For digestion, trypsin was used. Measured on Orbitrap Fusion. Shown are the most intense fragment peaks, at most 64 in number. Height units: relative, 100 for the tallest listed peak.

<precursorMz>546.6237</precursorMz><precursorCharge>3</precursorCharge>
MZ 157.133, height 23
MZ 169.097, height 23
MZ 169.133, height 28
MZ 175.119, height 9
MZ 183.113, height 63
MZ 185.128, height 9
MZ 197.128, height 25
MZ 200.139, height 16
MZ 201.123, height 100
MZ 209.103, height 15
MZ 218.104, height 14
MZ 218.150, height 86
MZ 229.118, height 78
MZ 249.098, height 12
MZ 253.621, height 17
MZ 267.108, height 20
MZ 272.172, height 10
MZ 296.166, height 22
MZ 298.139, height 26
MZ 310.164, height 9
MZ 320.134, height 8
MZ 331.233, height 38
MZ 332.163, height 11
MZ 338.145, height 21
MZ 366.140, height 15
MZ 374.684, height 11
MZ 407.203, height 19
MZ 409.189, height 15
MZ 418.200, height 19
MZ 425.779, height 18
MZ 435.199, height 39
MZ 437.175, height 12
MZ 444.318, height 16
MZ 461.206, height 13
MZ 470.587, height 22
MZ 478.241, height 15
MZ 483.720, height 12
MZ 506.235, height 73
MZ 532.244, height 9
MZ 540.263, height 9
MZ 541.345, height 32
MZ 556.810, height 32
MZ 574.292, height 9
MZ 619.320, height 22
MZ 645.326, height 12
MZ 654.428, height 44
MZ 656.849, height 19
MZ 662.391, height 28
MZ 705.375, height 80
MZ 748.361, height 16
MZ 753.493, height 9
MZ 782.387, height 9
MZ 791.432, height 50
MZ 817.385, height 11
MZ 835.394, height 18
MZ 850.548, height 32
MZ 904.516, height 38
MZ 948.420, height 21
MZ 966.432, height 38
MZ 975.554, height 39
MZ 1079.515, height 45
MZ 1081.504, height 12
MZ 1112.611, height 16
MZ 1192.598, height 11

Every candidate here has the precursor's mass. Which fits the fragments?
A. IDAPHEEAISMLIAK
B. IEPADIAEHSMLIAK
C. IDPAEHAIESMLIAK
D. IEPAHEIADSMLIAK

Answer C: IDPAEHAIESMLIAK. b and y ion matches: 8 for A, 6 for B, 12 for C and 4 for D.

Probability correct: 99%
Fragment assignments:
200.139,y2-H2O
201.123,a2
218.150,y2
229.118,b2
298.139,int. PAE
320.134,int. AEH-H2O
331.233,y3
332.163,int. SML
338.145,int. AEH
435.199,int. PAEH
444.318,y4
461.206,int. IESM
470.587,y13^3+
506.235,int. PAEHA
556.810,y10^2+
619.320,int. PAEHAI
656.849,y12^2+
662.391,y6
705.375,y13^2+
791.432,y7
904.516,y8
975.554,y9
1112.611,y10
Likely co-fragmented peptide: AGLPVLGVLPR (2+, m/z 546.35): y1 175.119, y2 272.172, y5 541.345, y6 654.428, y7 753.493, y8 850.548